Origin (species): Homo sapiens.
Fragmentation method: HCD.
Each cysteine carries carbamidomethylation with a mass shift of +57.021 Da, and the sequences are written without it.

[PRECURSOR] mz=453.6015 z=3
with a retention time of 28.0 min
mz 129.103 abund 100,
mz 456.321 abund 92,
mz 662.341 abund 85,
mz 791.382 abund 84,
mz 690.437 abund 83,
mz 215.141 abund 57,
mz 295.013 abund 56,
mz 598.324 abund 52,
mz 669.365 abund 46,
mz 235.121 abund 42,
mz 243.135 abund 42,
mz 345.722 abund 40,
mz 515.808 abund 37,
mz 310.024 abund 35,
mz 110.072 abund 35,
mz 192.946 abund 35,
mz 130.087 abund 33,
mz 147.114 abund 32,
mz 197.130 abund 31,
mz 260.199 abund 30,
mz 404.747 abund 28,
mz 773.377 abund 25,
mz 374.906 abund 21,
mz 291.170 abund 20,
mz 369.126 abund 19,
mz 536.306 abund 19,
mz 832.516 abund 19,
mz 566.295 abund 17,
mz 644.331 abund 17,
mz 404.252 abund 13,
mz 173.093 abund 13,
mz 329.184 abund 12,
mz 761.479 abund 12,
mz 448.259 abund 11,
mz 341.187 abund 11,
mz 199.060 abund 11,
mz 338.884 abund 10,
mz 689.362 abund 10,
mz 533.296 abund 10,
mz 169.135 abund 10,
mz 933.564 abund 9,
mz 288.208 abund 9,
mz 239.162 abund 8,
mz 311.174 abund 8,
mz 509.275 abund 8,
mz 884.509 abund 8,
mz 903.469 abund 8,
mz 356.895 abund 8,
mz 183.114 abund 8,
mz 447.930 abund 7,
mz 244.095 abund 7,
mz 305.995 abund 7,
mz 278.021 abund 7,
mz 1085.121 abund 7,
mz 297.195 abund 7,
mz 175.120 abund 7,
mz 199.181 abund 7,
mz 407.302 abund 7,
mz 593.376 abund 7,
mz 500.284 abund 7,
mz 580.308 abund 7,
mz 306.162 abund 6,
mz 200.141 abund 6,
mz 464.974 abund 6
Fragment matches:
  129.103 y1-18
  456.321 y4
  690.437 y6
  598.324 b6
  669.365 b7
  345.722 y6^2
  515.808 y10^2
  110.072 imm(H)
  130.087 y1-17
  147.114 y1
  260.199 y2
  832.516 y8
  329.184 b3
  761.479 y7
  341.187 int PTAA
  933.564 y9
  311.174 b3-18
  509.275 b5-18
  903.469 b9
  183.114 b2-17
  447.930 precursor-17^3
  297.195 y5^2
  593.376 y5
  580.308 b6-18
  200.141 b2
Best candidate: KAEPTAAPHPVLK
Conf.: 0.99
Could also be: -
Modifications: none
Precursor mass error: +8.0 ppm
Explained intensity: 46%
Organism: Homo sapiens
Neutral mass: 1357.783 Da
Residues the ladder does not order: K1-A2, P10-V11